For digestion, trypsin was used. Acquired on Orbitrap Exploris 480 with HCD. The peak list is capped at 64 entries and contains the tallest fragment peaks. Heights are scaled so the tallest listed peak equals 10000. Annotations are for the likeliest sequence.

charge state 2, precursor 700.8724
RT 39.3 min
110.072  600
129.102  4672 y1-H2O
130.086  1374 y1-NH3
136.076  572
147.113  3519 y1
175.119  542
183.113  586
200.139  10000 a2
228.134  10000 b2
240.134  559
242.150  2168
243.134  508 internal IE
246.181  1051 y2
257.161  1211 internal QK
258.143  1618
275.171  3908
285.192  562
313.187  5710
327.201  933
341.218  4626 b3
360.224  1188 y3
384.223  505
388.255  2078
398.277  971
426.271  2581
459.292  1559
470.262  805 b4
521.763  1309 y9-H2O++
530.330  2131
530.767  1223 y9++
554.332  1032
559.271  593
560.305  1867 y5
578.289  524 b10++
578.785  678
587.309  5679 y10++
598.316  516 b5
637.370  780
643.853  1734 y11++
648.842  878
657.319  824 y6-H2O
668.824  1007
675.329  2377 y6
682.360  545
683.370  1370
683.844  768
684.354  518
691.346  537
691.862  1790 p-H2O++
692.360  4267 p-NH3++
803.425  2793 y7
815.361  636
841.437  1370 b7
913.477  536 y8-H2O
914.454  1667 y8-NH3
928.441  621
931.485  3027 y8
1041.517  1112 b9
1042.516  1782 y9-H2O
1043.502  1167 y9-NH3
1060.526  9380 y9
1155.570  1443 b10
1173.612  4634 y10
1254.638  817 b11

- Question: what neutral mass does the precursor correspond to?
  Evaluating 2 × (m/z − 1.00728) gives 1399.730 Da.

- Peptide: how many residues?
  It has 12 residues.

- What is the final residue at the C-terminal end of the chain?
  Residue: lysine (K).

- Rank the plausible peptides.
    NLIEQKDAENVK, probability 99%

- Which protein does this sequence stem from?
  Magnesium transporter MgtE (mgtE, A0AAQ0LJX8, Bacteroides intestinalis), residues 11 to 22; it is shared, with other genes numbering 1.

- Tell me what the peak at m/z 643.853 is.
  m/z 643.853 represents y11++, namely the last 11 residues (LIEQKDAENVK), charge 2+.

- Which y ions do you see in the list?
  y1, y2, y3, y5, y6, y7, y8, y9, y10 and y11.

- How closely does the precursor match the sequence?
  Theoretical m/z = 700.8726, thus error = -0.3 ppm.